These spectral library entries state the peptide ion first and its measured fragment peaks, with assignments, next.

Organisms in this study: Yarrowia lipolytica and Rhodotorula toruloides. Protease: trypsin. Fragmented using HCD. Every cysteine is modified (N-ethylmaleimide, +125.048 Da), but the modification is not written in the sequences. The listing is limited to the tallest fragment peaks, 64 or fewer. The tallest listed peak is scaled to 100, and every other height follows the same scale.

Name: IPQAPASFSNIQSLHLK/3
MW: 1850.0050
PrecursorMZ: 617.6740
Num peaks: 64
110.0701 8 imm(H)
120.0795 34 imm(F)
178.3202 11
185.1633 16
213.1584 13
226.1169 15
297.1544 22 internal PQA
347.2028 10
397.2531 10 y3
410.2389 14 b4
445.2137 17
476.2452 23
519.2491 13
520.2397 12
545.8933 8
564.2666 10
574.3027 13
574.6378 25
577.2928 70
578.3111 12
579.9807 33 y16^3
580.3140 100
590.2877 21
597.3694 29 y5
611.9144 16
612.3348 10
647.3485 12 b7-H2O
665.3611 14 b7
690.3771 26
708.4025 16 y6-NH3
712.8820 8 y13-NH3^2
716.3579 13
721.3909 22 y13^2
721.8930 42
725.4283 57 y6
734.4048 12
756.9117 16 y14^2
757.4132 22 y14^2 M+1
760.3836 23
777.4092 41
796.9171 9
804.4144 10
812.4300 22 b8
818.3365 9
819.9102 9
820.4043 16
820.9383 9 y15^2
821.4331 18
838.5137 12 y7
845.3961 34
846.4205 13
864.4426 52
869.9609 20
873.9788 11
874.4794 16
881.4528 9 b9-H2O
889.4224 36
900.4341 8
944.4573 8
952.5512 11 y8
963.5063 12
1013.4981 28 b10
1039.5868 9 y9
1040.5935 13
Assignment confidence: 99%